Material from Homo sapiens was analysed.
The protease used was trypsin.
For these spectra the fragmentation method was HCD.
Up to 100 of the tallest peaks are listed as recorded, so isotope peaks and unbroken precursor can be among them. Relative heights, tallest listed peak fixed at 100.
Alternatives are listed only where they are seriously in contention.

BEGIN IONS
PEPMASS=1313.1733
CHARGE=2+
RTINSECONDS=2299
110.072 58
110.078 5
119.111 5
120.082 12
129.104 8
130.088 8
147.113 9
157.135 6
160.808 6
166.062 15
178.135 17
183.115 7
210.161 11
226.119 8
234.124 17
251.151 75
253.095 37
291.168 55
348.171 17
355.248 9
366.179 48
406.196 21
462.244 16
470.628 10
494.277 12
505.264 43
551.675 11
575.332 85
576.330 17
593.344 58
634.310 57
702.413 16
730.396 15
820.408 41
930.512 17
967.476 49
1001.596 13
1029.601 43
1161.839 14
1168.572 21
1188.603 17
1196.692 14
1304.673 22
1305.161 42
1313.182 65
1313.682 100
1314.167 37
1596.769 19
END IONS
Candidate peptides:
1. LHDKVHTVVASNNGSVFSVEVDGSK (high)
Modified residues: none
Molecular formula: C113H181N33O39
Explained intensity: 78%
Bond coverage: 14 of 24
Source protein: Propionyl-CoA carboxylase alpha chain, mitochondrial (PCCA, P05165)
Residues: 565-589
Organism: Homo sapiens
Neutral mass: 2624.332 Da
Peak identities: 147.113 [y1], 291.168 [y3], 406.196 [y4], 505.264 [y5], 634.310 [y6], 820.408 [y8], 967.476 [y9], 1596.769 [y16], 251.151 [b2], 366.179 [b3], 494.277 [b4], 593.344 [b5], 730.396 [b6], 930.512 [b8], 1029.601 [b9], 129.104 [y1-H2O], 130.088 [y1-NH3], 348.171 [b3-H2O], 575.332 [b5-H2O], 702.413 [a6], 1001.596 [a9], 1304.673 [p-NH3²⁺], 1313.182 [p²⁺], 253.095 [int(HD)], 110.072 [imm H], 120.082 [imm F], 576.330 [b5-H2O 13C], 1313.682 [p²⁺ 13C]